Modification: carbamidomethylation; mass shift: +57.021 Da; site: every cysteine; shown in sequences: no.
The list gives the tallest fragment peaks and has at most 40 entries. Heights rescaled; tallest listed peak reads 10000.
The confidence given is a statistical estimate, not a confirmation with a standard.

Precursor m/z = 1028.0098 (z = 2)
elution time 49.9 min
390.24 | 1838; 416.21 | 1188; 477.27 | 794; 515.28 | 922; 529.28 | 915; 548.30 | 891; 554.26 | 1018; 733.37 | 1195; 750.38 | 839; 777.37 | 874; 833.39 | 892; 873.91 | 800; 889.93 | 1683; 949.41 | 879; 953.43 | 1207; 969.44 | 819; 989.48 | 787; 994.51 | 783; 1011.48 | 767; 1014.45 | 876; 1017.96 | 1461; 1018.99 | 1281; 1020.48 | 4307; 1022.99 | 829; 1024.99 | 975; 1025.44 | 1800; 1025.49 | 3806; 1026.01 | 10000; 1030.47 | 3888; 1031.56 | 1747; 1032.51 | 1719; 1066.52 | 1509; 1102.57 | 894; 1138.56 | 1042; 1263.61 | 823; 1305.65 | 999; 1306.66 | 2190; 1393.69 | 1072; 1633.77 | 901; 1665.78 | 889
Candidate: YLLASDSPAALSSDTSITDK
ID confidence: 0.90
Modified residues: none
Elemental formula: C88H143N21O35
Calculated monoisotopic mass: 2054.0055 Da
Matched intensity: 21%
Backbone bonds with an ion: 6 of 19
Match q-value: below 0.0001
Observed mass: 2054.005 Da
Residues whose order the peaks leave open: Y1-L2, A4-S5, D6-S7, P8-A10, S12-K20
Fragment annotation: b3 (390.24); b5 (548.30); y17^2 (833.39); y18^2 (889.93); y9 (953.43); b10 (989.48); p-18^2 (1018.99); y10 (1066.52); b11 (1102.57); y13 (1305.65); y17 (1665.78)

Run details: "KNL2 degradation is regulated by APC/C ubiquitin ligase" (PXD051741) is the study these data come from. Material from Arabidopsis thaliana was analysed. Sample details: extract: IgG bead affinity purification, in-gel tryptic digest. Peptides were generated by digestion with trypsin. The experiment used maXis as its mass spectrometer.